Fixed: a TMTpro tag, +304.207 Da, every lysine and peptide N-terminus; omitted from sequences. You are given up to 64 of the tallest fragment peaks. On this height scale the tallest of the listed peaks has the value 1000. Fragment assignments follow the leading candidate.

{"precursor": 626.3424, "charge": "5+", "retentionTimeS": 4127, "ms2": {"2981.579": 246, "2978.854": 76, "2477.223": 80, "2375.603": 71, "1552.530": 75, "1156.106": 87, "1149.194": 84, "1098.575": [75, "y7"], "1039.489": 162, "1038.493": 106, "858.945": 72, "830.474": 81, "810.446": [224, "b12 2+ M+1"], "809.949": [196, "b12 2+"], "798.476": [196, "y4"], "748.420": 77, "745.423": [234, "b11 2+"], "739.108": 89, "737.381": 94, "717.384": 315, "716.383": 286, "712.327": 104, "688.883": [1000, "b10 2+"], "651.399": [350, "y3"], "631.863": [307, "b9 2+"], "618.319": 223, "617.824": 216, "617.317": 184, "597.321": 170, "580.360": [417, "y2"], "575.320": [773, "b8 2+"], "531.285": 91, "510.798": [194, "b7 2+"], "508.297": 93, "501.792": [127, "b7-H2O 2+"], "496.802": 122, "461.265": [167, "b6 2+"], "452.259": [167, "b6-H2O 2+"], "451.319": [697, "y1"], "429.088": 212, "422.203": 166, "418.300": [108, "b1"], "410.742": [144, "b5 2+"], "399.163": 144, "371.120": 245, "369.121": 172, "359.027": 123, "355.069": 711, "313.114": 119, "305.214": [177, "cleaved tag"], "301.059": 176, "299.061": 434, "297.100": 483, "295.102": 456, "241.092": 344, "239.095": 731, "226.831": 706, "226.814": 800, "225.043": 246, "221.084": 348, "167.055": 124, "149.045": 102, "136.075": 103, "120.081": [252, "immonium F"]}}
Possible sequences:
- LHGAHTVELNLEPSQVGNEFAEK, 90%
Modifications: only the fixed ones | Calculated monoisotopic mass: 3126.6595 Da | Mass error: +5.1 ppm | Matched intensity: 36% | Bonds covered: 14 of 22 | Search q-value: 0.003

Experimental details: Digestion was done with trypsin. Note that the instrument was Orbitrap Fusion Lumos.